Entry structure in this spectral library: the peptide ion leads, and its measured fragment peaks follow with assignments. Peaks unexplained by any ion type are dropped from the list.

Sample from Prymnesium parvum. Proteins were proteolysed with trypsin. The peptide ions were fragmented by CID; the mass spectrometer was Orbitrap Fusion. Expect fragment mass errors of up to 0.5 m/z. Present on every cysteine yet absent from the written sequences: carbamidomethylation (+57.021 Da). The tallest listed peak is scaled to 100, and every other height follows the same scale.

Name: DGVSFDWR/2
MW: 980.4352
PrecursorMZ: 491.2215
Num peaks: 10
175.16 3 y1
244.04 9 a3
272.17 37 b3
341.19 6 b4-H2O
359.14 10 b4
361.21 8 y2
476.33 14 y3
482.26 45 prec-H2O++
623.25 21 y4
710.39 100 y5
P(correct): 0.99

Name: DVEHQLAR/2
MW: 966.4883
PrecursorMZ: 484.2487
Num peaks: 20
175.11 41 y1
187.20 61 a2
197.17 17 b2-H2O
215.13 31 b2
229.13 11 y2-NH3
246.13 16 y2
312.69 47 y5++
342.18 13 y3-NH3
344.16 15 b3
359.24 28 y3
368.24 52 y6-H2O++
377.12 41 y6++
426.65 31 y7++
475.22 100 prec-H2O++
624.41 68 y5
625.49 27 y5 iso1
722.29 17 b6
753.35 60 y6
754.35 11 y6 iso1
793.45 13 b7
P(correct): 0.99

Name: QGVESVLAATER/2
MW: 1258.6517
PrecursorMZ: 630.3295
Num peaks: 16
285.21 18 b3
397.28 7 b4-NH3
405.23 16 y3
476.23 29 y4
477.27 9 y4 iso1
488.29 14 y9++
547.22 33 y5
548.25 13 y5 iso1
600.38 9 b6
621.32 100 prec-H2O++
660.41 39 y6
696.36 12 b7-NH3
713.46 9 b7
759.42 10 y7
846.40 10 y8
975.57 18 y9
P(correct): 0.99

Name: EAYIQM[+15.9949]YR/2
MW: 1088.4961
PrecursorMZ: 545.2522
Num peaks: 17
175.15 7 y1
201.16 5 b2
338.24 19 y2
346.02 5 b3-H2O
363.71 9 y5++
364.21 9 b3
445.16 15 y6++
459.23 31 b4-H2O
477.34 8 b4
485.20 33 y3
486.11 9 y3 iso1
536.32 100 prec-H2O++
613.28 67 y4
614.33 22 y4 iso1
726.37 17 y5
727.28 7 y5 iso1
734.37 11 b6-H2O
P(correct): 0.99